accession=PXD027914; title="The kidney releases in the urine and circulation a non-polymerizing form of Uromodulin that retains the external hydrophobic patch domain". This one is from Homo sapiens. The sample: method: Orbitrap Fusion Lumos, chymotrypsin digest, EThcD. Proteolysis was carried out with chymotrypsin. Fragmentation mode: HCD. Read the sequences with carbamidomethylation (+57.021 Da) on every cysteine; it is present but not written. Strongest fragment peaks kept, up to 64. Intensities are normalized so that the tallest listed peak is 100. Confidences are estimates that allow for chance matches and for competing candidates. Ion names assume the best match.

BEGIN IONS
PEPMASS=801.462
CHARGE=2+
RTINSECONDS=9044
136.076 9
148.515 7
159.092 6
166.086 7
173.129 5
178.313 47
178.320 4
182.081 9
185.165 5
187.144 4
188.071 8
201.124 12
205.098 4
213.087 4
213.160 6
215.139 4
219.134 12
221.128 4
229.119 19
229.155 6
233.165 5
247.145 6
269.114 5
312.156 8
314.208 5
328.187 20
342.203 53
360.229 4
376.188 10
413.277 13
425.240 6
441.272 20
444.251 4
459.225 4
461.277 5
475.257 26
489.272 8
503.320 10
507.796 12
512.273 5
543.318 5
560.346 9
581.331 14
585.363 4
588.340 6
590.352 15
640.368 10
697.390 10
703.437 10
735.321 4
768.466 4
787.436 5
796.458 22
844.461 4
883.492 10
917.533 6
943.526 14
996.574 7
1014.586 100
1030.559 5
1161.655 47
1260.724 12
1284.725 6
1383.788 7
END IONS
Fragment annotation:
ion	m/z
y2 +SL	219.134
y5 +KGV	503.320
y6 +S	590.352
y7 +I	703.437
y9 +DV	917.533
y10 +P	1014.586
y10++	507.796
y11 +F	1161.655
y11++	581.331
y12 +V	1260.724
b2 +ID	229.119
b3 +I	342.203
b4 +V	441.272
b5 +F	588.340
b12	1284.725
b13 +V	1383.788
y10-H2O	996.574
a2	201.124
a3	314.208
a4	413.277
a5	560.346
internal IV-CO	185.165
internal PD	213.087
internal IV	213.160
internal VF	247.145
internal PDV	312.156
internal DIV	328.187
internal IVF	360.229
internal PDVI	425.240
internal VFPD	459.225
internal DIVF	475.257
internal PDVIS	512.273
internal PDVISK	640.368
Best hit: IDIVFPDVISKGVSL 99%
PTMs: none | Elemental formula: C75H124N16O22 | Monoisotopic mass: 1600.9076 Da | Matched intensity: 67% | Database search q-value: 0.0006 | Protein match: FRAS1-related extracellular matrix protein 2 (FREM2, Q5SZK8) | Position in protein: 1417-1431 | Protein's organism: Homo sapiens | Observed mass: 1600.909 Da | Termini: one end was not made by the enzyme | Order taken from the database: I1-D2, D7-V8, K11-G12, S14-L15